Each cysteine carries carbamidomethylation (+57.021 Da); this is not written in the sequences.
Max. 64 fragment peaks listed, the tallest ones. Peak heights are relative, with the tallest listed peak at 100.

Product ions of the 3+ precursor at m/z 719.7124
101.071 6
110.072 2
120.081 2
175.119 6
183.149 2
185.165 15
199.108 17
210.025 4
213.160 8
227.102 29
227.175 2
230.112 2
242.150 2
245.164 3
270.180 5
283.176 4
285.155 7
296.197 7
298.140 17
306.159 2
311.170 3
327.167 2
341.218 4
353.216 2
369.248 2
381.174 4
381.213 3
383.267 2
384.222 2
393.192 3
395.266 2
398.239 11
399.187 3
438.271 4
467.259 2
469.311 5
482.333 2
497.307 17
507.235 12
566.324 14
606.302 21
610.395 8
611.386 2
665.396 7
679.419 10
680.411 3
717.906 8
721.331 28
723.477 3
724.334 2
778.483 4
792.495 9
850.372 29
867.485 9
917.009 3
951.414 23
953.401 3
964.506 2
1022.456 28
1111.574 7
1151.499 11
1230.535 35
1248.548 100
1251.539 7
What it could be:
1. VIQGVLLSVPEATEDVNSMR, 0.99
Mods: none; Formula: C92H157N25O32S; Precursor mass error: +0.3 ppm; Share of listed intensity explained: 78%; Bond coverage: 17 of 19; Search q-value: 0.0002; From protein: Dynein axonemal heavy chain 7 (Dhc36C, A0A6H2EJG3); Measured neutral mass: 2156.115 Da; Residues the ladder does not order: V1-I2, S8-V9
Interpreted peaks: 175.119: y1, 306.159: y2, 393.192: y3, 507.235: y4, 606.302: y5, 721.331: y6, 850.372: y7, 951.414: y8, 1022.456: y9, 1151.499: y10, 1248.548: y11, 213.160: b2, 341.218: b3, 398.239: b4, 497.307: b5, 610.395: b6, 723.477: b7, 1230.535: y11-H2O, 381.213: b4-NH3, 792.495: b8-H2O, 185.165: a2, 469.311: a5, 199.108: internal PE-CO, 227.102: internal PE, 227.175: internal LL, 242.150: internal IQ, 270.180: internal GVL, 285.155: internal QGV, 298.140: internal PEA, 383.267: internal GVLL, 399.187: internal PEAT, 101.071: Q immonium

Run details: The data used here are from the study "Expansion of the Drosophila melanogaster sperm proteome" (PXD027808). The material is from Drosophila melanogaster. Conditions of this sample: strain: w1118; material: sperm from seminal vesicles; time: 7 days old; medium: cornmeal medium. Protease: trypsin. The instrument used was Q Exactive.